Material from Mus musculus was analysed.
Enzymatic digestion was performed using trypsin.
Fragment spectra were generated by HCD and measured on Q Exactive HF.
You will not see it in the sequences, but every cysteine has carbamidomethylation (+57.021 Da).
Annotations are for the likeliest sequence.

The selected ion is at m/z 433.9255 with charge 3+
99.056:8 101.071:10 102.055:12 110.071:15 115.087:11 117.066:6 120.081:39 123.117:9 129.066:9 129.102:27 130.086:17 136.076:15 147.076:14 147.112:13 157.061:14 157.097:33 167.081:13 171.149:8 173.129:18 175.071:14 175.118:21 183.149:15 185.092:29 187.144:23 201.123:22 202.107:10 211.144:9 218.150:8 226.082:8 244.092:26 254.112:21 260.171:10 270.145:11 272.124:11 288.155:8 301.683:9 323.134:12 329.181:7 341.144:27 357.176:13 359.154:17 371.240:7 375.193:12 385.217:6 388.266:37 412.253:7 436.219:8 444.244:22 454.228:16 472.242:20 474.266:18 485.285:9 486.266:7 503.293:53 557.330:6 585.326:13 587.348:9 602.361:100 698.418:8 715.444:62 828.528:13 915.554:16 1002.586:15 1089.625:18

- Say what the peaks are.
  147.11  y1 +K
218.15  y2 +A
388.27  y3 +R[Methyl]
503.29  y4 +D
602.36  y5 +V
301.68  y5(2+)
715.44  y6 +L
828.53  y7 +L
915.55  y8 +S
1002.59  y9 +S
1089.63  y10 +S
211.14  b2 +LP
472.24  b5 +SSS
585.33  b6 +L
129.10  y1-H2O
130.09  y1-NH3
201.12  y2-NH3
371.24  y3-NH3
485.29  y4-H2O
486.27  y4-NH3
454.23  b5-H2O
183.15  a2
444.24  a5
557.33  a6
147.08  internal SS-CO
157.06  internal SS-H2O
157.10  internal PS-CO
167.08  internal PS-H2O
175.07  internal SS
185.09  internal PS
254.11  internal PSS-H2O
270.15  internal SSL-H2O
272.12  internal PSS
288.16  internal SSL
359.15  internal PSSS
385.22  internal VDR[Methyl]

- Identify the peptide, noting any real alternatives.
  {"LPSSSLLVDR[Methyl]AK": "90%"}

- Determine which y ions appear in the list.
  y1, y2, y3, y4, y5, y6, y7, y8, y9 and y10.

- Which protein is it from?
  Starch-binding domain-containing protein 1 (Stbd1, Q8C7E7), residues 165 to 176.

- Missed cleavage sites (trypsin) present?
  Zero.